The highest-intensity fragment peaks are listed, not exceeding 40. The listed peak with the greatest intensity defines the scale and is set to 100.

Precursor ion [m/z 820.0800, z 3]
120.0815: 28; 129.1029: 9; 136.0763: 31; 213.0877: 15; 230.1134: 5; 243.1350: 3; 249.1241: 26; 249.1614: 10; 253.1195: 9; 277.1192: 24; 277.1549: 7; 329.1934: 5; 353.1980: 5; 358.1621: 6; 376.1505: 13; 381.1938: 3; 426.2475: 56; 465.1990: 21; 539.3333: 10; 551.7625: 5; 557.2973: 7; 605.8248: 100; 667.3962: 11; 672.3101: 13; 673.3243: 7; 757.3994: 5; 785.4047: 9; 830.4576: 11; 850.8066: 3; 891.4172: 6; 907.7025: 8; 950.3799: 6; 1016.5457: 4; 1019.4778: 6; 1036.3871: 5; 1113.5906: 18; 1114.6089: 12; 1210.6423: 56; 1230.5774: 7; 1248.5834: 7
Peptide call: YLGQSAAEAQTQPPWYQLPPGR (prob. 99%)
PTMs: none; Elemental formula: C112H164N30O33; Mass error: +4.3 ppm; Cleavages seen: 11 of 21; From protein: Leukocyte receptor cluster member 1 (LENG1, Q96BZ8); Taxon: Homo sapiens; Observed mass: 2457.218 Da; Order not shown by the fragments: Y1-L2, G3-A9, T11-Q12, P20-R22
Peaks accounted for:
120.0815: 28 [?]; 129.1029: 9 [?]; 136.0763: 31 [imm(Y)]; 213.0877: 15 [?]; 230.1134: 5 [int QT]; 243.1350: 3 [?]; 249.1241: 26 [?]; 249.1614: 10 [a2]; 253.1195: 9 [?]; 277.1192: 24 [?]; 277.1549: 7 [b2]; 329.1934: 5 [y3]; 353.1980: 5 [?]; 358.1621: 6 [?]; 376.1505: 13 [?]; 381.1938: 3 [int PPW]; 426.2475: 56 [y4]; 465.1990: 21 [?]; 539.3333: 10 [y5]; 551.7625: 5 [?]; 557.2973: 7 [y9++]; 605.8248: 100 [y10++]; 667.3962: 11 [y6]; 672.3101: 13 [?]; 673.3243: 7 [b7-H2O]; 757.3994: 5 [?]; 785.4047: 9 [int PPWYQL]; 830.4576: 11 [y7]; 850.8066: 3 [?]; 891.4172: 6 [b9]; 907.7025: 8 [?]; 950.3799: 6 [?]; 1016.5457: 4 [y8]; 1019.4778: 6 [b10]; 1036.3871: 5 [?]; 1113.5906: 18 [y9]; 1114.6089: 12 [?]; 1210.6423: 56 [y10]; 1230.5774: 7 [b12-H2O]; 1248.5834: 7 [b12]

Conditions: The sample was obtained from Homo sapiens. Note that fragmentation was by HCD.